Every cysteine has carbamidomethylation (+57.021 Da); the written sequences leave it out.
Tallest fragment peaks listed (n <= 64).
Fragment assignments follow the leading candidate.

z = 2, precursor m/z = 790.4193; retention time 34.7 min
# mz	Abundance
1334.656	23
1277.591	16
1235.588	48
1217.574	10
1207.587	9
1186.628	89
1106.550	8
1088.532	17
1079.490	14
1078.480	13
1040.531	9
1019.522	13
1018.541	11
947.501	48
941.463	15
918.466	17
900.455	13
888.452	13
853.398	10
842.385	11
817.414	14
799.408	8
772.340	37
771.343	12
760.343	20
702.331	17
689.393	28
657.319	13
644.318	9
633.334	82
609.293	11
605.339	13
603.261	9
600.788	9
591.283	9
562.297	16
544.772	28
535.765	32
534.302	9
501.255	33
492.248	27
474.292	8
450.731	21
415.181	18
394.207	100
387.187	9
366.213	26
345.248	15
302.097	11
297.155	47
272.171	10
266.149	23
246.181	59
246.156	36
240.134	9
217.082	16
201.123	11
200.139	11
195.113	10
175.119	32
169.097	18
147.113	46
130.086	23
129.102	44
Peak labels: y1-H2O at 129.102, y1-NH3 at 130.086, y1 at 147.113, internal PA at 169.097, b2 at 195.113, internal SE at 217.082, internal PAA at 240.134, y2 at 246.181, b3 at 266.149, internal PAQ at 297.155, y3 at 345.248, a4 at 366.213, internal PSTT at 387.187, b4 at 394.207, y4 at 474.292, y10-NH3^2 at 501.255, a6 at 534.302, b6 at 562.297, internal PSTTSE at 603.261, a7 at 605.339, b7 at 633.334, b9-H2O at 799.408, b9 at 817.414, b10-H2O at 900.455, b10 at 918.466, y9 at 947.501, y10 at 1018.541, b11 at 1019.522, b12-H2O at 1088.532, b12 at 1106.550, y12 at 1186.628, a13 at 1207.587, b13-H2O at 1217.574, b13 at 1235.588, b14 at 1334.656
First choice: PPAQPAAPSTTSEVVK
Confidence in the match: confident, 99%
Mods: none
Elemental formula: C69H114N18O24
Theoretical neutral mass: 1578.8253 Da
Precursor mass error: -0.8 ppm
Share of listed intensity explained: 65%
Bonds covered: 12 of 15
Source protein: Membrane-associated phosphatidylinositol transfer protein 1 (PITPNM1, O00562)
Position in protein: 812-827
Protein's organism: Homo sapiens

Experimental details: The analysed material came from Homo sapiens. The sample: clinical group: histologically normal; time: adult; material: frontal cortex; extract: basic reversed-phase peptide fractionation; method: basic reversed-phase fractionation, LTQ Orbitrap Elite; fraction: 07. Fragmentation method: HCD.